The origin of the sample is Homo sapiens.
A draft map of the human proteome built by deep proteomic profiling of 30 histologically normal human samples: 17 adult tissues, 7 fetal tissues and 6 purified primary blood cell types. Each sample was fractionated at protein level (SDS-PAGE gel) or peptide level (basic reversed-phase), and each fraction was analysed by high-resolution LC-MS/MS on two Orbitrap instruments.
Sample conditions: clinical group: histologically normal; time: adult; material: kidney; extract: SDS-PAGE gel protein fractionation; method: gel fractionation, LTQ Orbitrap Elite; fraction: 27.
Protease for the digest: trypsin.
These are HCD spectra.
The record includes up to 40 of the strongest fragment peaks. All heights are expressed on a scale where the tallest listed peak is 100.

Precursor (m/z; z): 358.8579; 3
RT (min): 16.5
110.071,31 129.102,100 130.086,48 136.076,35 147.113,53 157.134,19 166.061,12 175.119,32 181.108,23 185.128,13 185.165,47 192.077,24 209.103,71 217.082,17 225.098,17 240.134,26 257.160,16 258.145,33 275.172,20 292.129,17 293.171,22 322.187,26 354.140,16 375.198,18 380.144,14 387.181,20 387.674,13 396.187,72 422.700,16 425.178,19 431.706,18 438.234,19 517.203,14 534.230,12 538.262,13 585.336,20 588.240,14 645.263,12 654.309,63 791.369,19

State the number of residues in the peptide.
9 residues in total.

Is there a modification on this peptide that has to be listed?
No, none.

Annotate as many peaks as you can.
* 147.113 = y1 +K
* 275.172 = y2 +Q
* 438.234 = y3 +Y
* 654.309 = y5 +SE
* 791.369 = y6 +H
* 396.187 = y6++
* 431.706 = y7++ +A
* 129.102 = y1-H2O
* 130.086 = y1-NH3
* 257.160 = y2-H2O
* 258.145 = y2-NH3
* 387.181 = y6-H2O++
* 387.674 = y6-NH3++
* 422.700 = y7-H2O++
* 185.165 = a2
* 157.134 = int. IA-CO
* 181.108 = int. AH-CO
* 185.128 = int. IA
* 209.103 = int. AH
* 217.082 = int. SE
* 225.098 = int. HS
* 292.129 = int. YQ
* 322.187 = int. IAH
* 354.140 = int. HSE
* 380.144 = int. SEY
* 425.178 = int. AHSE
* 517.203 = int. HSEY
* 110.071 = Imm-H
* 136.076 = Imm-Y

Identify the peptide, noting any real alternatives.
VIAHSEYQK
Certainty: 99%

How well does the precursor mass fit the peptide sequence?
Expected m/z 358.8575; deviation +1.2 ppm.

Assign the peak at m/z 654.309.
That's y5 at m/z 654.309, in other words the last 5 residues (SEYQK), charge 1+.

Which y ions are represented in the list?
y1, y2, y3, y5, y6 and y7.